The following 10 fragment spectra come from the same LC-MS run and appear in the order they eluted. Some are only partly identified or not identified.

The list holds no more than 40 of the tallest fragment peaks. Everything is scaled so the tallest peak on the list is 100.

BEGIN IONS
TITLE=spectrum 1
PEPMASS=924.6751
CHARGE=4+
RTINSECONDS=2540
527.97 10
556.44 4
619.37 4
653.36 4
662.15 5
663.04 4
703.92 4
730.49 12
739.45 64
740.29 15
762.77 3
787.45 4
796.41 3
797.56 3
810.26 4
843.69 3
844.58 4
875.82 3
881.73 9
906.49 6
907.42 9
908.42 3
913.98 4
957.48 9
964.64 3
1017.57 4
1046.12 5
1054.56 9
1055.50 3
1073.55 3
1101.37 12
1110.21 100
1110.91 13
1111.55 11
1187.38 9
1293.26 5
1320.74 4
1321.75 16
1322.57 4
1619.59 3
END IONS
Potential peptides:
1. VGDRGPAGPP(+15.99)GGP(+15.99)GDKGDP(+15.99)GEDGQPGPDGPP(+15.99)GPAGTTGQR (35%)
Ions assigned:
527.97 y(11)^2
556.44 y(12)^2
619.37 y(6)
653.36 b(7)
730.49 y(16)-18^2
739.45 y(16)^2
787.45 y(8)
881.73 b(29)^3
907.42 y(29)^3
957.48 y(10)
1046.12 b(23)^2
1054.56 y(11)
1055.50 y(11) M+1
1101.37 b(24)-18^2 or b(24)-17^2
1110.21 b(24)^2
1111.55 y(12)
1187.38 b(26)^2
1293.26 b(28)^2
1321.75 b(29)^2

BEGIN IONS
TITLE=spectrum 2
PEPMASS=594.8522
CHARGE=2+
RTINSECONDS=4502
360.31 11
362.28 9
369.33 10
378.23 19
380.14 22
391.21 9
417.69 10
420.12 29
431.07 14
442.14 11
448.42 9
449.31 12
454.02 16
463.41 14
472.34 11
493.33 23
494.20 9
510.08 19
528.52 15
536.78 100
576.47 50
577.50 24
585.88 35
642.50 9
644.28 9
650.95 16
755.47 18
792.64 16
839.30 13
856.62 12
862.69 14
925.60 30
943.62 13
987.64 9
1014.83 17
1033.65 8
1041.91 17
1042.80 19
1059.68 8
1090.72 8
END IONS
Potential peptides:
1. (+57.02)-RLDISLTSVK (50%)
2. RLD(+57.02)ISLTSVK (10%)
Ions assigned (top candidate):
442.14 b(3)
585.88 parent-18^2
642.50 b(5)
755.47 b(6)
856.62 b(7)
862.69 y(8)
925.60 b(8)-18
943.62 b(8)
1042.80 b(9)

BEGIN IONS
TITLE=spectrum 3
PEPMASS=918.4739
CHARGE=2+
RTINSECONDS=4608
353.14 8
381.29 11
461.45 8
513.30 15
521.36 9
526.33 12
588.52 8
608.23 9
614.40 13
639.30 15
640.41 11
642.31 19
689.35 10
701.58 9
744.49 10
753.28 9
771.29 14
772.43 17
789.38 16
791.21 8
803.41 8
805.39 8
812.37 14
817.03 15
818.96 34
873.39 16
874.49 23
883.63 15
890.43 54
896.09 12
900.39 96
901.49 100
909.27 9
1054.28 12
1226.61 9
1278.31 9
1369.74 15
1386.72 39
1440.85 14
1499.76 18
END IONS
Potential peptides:
1. (+57.02)-AAHIFNEALVC(+57.02)HQIR (30%)
Ions assigned:
642.31 b(11)^2
812.37 y(6)
818.96 y(13)^2
909.27 parent-18^2
1369.74 y(11)-17
1386.72 y(11)
1499.76 y(12)

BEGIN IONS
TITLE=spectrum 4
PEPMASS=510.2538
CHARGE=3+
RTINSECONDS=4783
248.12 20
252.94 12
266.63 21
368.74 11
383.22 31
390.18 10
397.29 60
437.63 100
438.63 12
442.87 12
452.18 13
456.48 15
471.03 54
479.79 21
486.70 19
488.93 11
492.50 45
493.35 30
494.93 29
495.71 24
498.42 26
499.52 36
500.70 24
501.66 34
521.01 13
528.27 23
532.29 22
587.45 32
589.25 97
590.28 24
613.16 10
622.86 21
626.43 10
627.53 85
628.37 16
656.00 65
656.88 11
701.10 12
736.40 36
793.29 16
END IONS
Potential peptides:
1. (+57.02)-AFHDQHFGPFLR (75%)
Ions assigned:
248.12 a(2)
266.63 y(4)^2
368.74 y(6)^2
397.29 b(6)^2
437.63 y(7)^2
471.03 b(7)^2
499.52 b(8)^2
501.66 y(8)^2
528.27 b(4)
532.29 y(4)
589.25 y(5)
590.28 y(5) M+1
627.53 y(10)^2
701.10 y(11)^2
736.40 y(6)
793.29 b(6)

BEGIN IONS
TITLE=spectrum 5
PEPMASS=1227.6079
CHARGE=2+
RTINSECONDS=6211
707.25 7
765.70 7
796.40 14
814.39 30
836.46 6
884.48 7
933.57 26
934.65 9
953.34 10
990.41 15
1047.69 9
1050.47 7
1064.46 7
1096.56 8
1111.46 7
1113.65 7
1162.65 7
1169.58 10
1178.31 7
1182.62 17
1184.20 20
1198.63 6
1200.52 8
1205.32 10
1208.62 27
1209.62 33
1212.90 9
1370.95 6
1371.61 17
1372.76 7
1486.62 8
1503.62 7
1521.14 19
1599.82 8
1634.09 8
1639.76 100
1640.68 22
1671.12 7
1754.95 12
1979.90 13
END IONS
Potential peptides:
1. DVTGTPKDPGNFQYPAEAALAYK selected as M+1 (90%)
PTMs: none
Matched intensity: 55%
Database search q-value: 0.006
Ions assigned:
796.40 b(8)-18
814.39 b(8)
836.46 y(8)
933.57 y(9)
934.65 y(9) M+1
990.41 y(18)^2
1064.46 b(11)-18
1096.56 y(10)
1169.58 y(22)^2
1371.61 y(12)
1372.76 y(12) M+1
1503.62 b(14)-17
1599.82 b(15)-18
1639.76 y(15)
1640.68 y(15) M+1
1754.95 y(16)
1979.90 y(18)

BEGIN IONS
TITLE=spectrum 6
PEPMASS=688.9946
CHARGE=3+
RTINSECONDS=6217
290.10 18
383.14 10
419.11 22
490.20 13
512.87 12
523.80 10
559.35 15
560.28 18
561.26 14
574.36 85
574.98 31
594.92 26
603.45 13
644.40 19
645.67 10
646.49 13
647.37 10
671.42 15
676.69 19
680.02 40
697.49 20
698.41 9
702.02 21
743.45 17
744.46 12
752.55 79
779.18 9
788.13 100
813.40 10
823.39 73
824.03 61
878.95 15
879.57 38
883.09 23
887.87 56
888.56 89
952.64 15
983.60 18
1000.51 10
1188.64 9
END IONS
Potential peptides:
1. C(+57.02)EEAATTIAAYWHGTQVR selected as M+1 (99%)
PTMs: carbamidomethylation on C1
Matched intensity: 49%
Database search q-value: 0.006
Protein: Unconventional myosin-Ib (MYO1B, A0A8C0SSU8)
Ions assigned:
290.10 b(2)
419.11 b(3)
490.20 b(4)
523.80 y(8)^2
559.35 y(9)^2
560.28 y(5)
594.92 y(10)^2
697.49 y(6)
698.41 y(6) M+1
702.02 y(12)^2
743.45 y(13)-18^2
752.55 y(13)^2
788.13 y(14)^2
823.39 y(15)^2
878.95 y(16)-18^2
887.87 y(16)^2
952.64 y(17)^2
1188.64 y(10)

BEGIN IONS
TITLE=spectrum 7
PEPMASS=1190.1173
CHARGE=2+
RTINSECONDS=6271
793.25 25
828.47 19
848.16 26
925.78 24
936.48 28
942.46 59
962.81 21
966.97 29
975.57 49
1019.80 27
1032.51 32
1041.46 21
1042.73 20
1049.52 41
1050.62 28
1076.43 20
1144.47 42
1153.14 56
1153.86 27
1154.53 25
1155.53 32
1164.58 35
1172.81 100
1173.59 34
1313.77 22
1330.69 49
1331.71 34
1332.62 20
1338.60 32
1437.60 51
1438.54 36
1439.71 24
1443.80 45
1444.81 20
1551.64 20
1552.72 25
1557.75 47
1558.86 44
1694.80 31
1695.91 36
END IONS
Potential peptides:
1. (+57.02)-NGLLTEHNIC(+57.02)EVNGQNVIGLK (55%)
Ions assigned:
828.47 y(8)
848.16 y(15)^2
936.48 b(8)
942.46 y(9)
975.57 b(17)^2
1019.80 y(18)^2
1032.51 b(9)-17
1041.46 y(10)
1049.52 b(9)
1050.62 b(9) M+1
1330.69 y(12)
1331.71 y(12) M+1
1338.60 b(11)
1437.60 b(12)
1438.54 b(12) M+1
1443.80 y(13)
1444.81 y(13) M+1
1551.64 b(13)
1557.75 y(14)
1558.86 y(14) M+1
1694.80 y(15)
1695.91 y(15) M+1

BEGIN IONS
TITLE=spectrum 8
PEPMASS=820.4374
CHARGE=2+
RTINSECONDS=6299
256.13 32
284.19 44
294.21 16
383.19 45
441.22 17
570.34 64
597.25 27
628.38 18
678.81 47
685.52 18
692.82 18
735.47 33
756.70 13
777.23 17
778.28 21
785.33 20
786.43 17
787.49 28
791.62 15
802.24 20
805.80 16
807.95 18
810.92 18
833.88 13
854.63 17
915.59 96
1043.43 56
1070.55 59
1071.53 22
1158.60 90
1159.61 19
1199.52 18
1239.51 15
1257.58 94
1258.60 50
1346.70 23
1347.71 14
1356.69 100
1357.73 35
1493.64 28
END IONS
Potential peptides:
1. (+57.02)-LLVVDKETDEFFK (85%)
PTMs: carbamidomethylation on the N-terminus
Matched intensity: 81%
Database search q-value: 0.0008
Ions assigned:
256.13 a(2)
284.19 b(2)
294.21 y(2)
383.19 b(3)
441.22 y(3)
570.34 y(4)
597.25 b(5)
678.81 y(11)^2
685.52 y(5)
735.47 y(12)^2
854.63 b(7)
915.59 y(7)
1043.43 y(8)
1070.55 b(9)
1071.53 b(9) M+1
1158.60 y(9)
1159.61 y(9) M+1
1199.52 b(10)
1239.51 y(10)-18
1257.58 y(10)
1258.60 y(10) M+1
1346.70 b(11)
1347.71 b(11) M+1
1356.69 y(11)
1357.73 y(11) M+1
1493.64 b(12)

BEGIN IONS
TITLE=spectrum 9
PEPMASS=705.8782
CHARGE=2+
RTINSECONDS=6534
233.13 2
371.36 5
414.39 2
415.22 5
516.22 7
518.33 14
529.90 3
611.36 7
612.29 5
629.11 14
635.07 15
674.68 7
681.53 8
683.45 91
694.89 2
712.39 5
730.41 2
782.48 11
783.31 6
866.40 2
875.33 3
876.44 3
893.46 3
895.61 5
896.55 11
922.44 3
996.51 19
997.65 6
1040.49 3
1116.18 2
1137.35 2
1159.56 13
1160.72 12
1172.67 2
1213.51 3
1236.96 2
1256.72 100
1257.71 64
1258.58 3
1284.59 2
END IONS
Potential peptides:
1. (+57.02)-PPYTITYFPVR (85%)
PTMs: carbamidomethylation on the N-terminus
Matched intensity: 63%
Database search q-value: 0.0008
Ions assigned:
371.36 y(3)
415.22 b(3)
516.22 b(4)
518.33 y(4)
611.36 b(5)-18
629.11 y(10)^2
681.53 y(5)
712.39 b(6)-18
730.41 b(6)
782.48 y(6)
783.31 y(6) M+1
875.33 b(7)-18
893.46 b(7)
895.61 y(7)
996.51 y(8)
997.65 y(8) M+1
1040.49 b(8)
1159.56 y(9)
1256.72 y(10)
1257.71 y(10) M+1

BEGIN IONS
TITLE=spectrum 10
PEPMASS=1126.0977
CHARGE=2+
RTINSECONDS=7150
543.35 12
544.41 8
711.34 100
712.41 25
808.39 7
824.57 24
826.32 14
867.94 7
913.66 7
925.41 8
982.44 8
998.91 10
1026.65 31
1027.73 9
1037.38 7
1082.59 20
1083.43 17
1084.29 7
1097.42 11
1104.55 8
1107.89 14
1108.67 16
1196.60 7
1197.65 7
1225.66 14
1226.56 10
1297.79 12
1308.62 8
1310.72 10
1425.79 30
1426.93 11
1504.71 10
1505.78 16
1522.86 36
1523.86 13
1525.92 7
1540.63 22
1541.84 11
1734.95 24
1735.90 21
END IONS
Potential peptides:
1. N(+0.98)GESQPLVQTAVTTIPAPADLK (85%)
PTMs: deamidation on N1
Matched intensity: 71%
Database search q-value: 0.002
Protein: Fibronectin (FN1, Q28275)
Ions assigned:
543.35 y(5)
711.34 y(7)
712.41 y(7) M+1
808.39 b(8)-18
824.57 y(8)
826.32 b(8)
867.94 y(17)^2
925.41 y(9)
1026.65 y(10)
1027.73 y(10) M+1
1037.38 b(10)-18
1108.67 y(11)-17 or b(11)-18
1196.60 y(12)
1225.66 b(12)
1226.56 b(12) M+1
1297.79 y(13)
1308.62 b(13)-18
1425.79 y(14)
1426.93 y(14) M+1
1522.86 b(15)-18
1540.63 b(15)
1734.95 y(17)
1735.90 y(17) M+1

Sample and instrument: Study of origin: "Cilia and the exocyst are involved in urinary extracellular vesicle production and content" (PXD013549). The sample was prepared from Canis lupus familiaris. The study asks how the exocyst subunit Exoc5, needed for ciliogenesis, affects the number and protein content of extracellular vesicles released by kidney tubule (MDCK) cells. Vesicles from control, Exoc5 knockdown and EXOC5 overexpressing MDCK cells, each in triplicate, were analysed by shotgun proteomics. Conditions of this sample: strain: MDCK; material: extracellular vesicles from conditioned medium; medium: MEM with 5% exosome-depleted FBS; extract: ultracentrifugation pellet, tryptic digest. The peptides come from proteins digested with trypsin. The peptides were measured on LTQ Orbitrap Elite. Expect fragment mass errors of up to 0.5 m/z.